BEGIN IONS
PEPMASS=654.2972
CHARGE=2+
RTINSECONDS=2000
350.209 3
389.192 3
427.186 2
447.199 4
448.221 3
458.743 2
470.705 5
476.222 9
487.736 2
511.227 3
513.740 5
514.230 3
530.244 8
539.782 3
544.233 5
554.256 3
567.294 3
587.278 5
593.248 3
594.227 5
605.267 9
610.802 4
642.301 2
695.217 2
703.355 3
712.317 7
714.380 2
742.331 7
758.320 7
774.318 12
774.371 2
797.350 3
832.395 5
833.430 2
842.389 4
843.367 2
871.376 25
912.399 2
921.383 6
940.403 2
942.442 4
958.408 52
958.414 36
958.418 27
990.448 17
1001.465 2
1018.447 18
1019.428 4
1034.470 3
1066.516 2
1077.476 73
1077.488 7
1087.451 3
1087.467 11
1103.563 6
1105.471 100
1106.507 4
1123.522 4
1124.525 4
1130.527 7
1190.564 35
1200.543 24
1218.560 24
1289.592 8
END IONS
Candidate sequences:
  SPYQEHTDFLA (confidence 99%)
Monoisotopic mass: 1306.5830 Da; Precursor error: -2.4 ppm; Backbone bonds with an ion: 9 of 10; Specificity: one end was not made by the enzyme; Residues the ladder does not order: Y3-Q4
Labelled peaks: 350.209 [y3]; 470.705 [b8-H2O(2+)]; 476.222 [b4]; 544.233 [b9-H2O(2+)]; 605.267 [b5]; 610.802 [y10(2+)]; 703.355 [y6]; 742.331 [b6]; 832.395 [y7]; 843.367 [b7]; 940.403 [b8-H2O]; 942.442 [y8-H2O]; 958.408 [b8]; 1077.476 [a9]; 1087.451 [b9-H2O]; 1105.471 [b9]; 1106.507 [y9-NH3]; 1123.522 [y9]; 1124.525 [y9 13C]; 1190.564 [a10]; 1200.543 [b10-H2O]; 1218.560 [b10]

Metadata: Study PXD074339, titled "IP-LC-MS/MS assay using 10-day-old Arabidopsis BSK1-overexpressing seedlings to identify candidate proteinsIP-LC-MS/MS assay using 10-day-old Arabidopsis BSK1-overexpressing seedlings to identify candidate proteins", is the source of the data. Organism: Arabidopsis thaliana. Sample details: material: seedlings; time: 10 days; extract: anti-GFP immunoprecipitation. Proteins were proteolysed with trypsin. How were the spectra acquired? On timsTOF Pro, using CID.